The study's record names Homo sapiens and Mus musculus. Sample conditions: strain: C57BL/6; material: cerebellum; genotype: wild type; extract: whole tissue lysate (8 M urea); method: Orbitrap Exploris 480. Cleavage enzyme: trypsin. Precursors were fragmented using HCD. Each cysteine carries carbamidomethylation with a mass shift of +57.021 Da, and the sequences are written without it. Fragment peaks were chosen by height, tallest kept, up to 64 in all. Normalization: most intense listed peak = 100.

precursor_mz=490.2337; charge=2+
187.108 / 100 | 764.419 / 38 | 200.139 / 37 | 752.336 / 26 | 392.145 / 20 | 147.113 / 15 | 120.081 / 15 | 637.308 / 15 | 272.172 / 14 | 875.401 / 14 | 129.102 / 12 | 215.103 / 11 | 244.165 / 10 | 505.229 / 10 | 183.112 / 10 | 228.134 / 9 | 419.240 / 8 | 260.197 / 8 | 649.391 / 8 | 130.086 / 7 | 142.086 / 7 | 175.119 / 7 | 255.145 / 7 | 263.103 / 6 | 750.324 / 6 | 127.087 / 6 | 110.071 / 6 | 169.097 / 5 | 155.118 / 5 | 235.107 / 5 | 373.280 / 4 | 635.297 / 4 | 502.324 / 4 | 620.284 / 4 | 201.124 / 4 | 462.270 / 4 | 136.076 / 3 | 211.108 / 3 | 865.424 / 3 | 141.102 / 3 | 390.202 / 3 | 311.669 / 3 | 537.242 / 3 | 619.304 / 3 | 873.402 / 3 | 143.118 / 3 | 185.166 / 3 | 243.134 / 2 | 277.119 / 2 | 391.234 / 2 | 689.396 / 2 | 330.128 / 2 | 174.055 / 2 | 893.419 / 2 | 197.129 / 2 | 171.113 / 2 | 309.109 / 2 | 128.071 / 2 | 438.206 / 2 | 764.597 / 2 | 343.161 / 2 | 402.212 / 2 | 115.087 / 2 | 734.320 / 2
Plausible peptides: {"NLDW(+31.99)FPR": "90%"}
PTMs: dioxidation on W4
Share of listed intensity explained: 29%
Bond coverage: 6 of 6
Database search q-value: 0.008
Observed mass: 978.453 Da
Residues the ladder does not order: none
Marked peaks:
200.139,a2
752.336,y5
120.081,immonium F
637.308,y4
272.172,y2
228.134,b2
419.240,y3
175.119,y1
255.145,y2-NH3
620.284,y4-NH3
211.108,b2-NH3
865.424,y6
343.161,b3
402.212,y3-NH3
734.320,y5-H2O